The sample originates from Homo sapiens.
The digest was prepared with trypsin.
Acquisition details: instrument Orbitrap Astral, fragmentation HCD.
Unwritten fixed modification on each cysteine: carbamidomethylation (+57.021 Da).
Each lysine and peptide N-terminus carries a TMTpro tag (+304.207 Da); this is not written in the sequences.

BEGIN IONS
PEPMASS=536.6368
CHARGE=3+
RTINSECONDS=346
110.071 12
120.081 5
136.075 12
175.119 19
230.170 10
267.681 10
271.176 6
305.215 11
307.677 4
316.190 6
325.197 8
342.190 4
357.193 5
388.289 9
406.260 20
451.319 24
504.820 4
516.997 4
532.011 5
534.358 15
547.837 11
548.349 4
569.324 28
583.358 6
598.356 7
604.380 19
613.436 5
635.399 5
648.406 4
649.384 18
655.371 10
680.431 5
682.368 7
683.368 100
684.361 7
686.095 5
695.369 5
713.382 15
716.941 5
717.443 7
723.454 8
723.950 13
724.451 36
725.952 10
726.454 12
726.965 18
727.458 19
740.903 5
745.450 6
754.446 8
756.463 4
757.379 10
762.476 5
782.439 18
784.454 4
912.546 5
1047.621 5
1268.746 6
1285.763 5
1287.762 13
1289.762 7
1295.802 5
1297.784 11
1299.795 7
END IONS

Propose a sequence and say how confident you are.
1. TYNVLDM[Oxidation]K (confidence 99%)

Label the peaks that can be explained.
451.319 y1; 598.356 y2; 713.382 y3; 357.193 y3++; 406.260 b1; 569.324 b2; 683.368 b3; 782.439 b4; 534.358 y2-CH4SO; 649.384 y3-CH4SO; 695.369 y3-H2O; 325.197 y3-CH4SO++; 655.371 a3; 136.075 Y immonium; 305.215 intact tag

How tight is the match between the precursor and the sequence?
A theoretical m/z of 536.6368 puts the error at 0.0 ppm.

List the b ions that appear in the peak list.
b1, b2, b3 and b4.

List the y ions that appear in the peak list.
y1, y2 and y3.

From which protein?
Complement C4-A (C4A, P0C0L4), residues 1383 to 1390; number of other genes with the same peptide: 1.